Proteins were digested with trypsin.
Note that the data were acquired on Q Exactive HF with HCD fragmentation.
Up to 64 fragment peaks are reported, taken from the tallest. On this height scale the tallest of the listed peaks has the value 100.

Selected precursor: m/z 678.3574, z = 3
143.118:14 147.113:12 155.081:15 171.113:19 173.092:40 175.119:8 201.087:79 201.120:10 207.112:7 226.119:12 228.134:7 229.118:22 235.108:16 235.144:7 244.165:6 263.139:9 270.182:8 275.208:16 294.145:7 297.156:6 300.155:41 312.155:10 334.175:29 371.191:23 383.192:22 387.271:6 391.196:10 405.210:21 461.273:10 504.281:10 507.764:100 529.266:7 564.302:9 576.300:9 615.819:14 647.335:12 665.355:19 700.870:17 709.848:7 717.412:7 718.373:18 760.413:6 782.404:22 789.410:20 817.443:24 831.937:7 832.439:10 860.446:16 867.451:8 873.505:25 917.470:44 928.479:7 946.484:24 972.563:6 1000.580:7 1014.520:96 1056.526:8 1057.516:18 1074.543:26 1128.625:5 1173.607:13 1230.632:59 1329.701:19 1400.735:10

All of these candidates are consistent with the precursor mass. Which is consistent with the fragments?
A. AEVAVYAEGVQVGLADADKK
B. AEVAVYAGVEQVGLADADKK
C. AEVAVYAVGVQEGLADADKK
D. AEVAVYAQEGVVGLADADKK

Candidate C, AEVAVYAVGVQEGLADADKK. Matched b and y fragment ions: 17 for A, 19 for B, 23 for C and 17 for D.

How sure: 99%
Annotation: 147.113 = y1; 275.208 = y2; 461.273 = y4; 576.300 = y5; 647.335 = y6; 760.413 = y7; 817.443 = y8; 946.484 = y9; 1074.543 = y10; 1173.607 = y11; 1230.632 = y12; 615.819 = y12++; 1329.701 = y13; 665.355 = y13++; 1400.735 = y14; 700.870 = y14++; 782.404 = y15++; 831.937 = y16++; 867.451 = y17++; 201.087 = b2; 300.155 = b3; 371.191 = b4; 860.446 = b9; 928.479 = y9-H2O; 1056.526 = y10-H2O; 1057.516 = y10-NH3; 529.266 = y10-NH3++; 173.092 = a2; 143.118 = int. VA-CO; 171.113 = int. VA; 207.112 = int. YA-CO; 228.134 = int. VQ; 229.118 = int. EV; 235.108 = int. YA; 235.144 = int. VY-CO; 263.139 = int. VY; 270.182 = int. VAV; 334.175 = int. AVY; 391.196 = int. YAVG; 405.210 = int. AVYA; 832.439 = y16++ isotope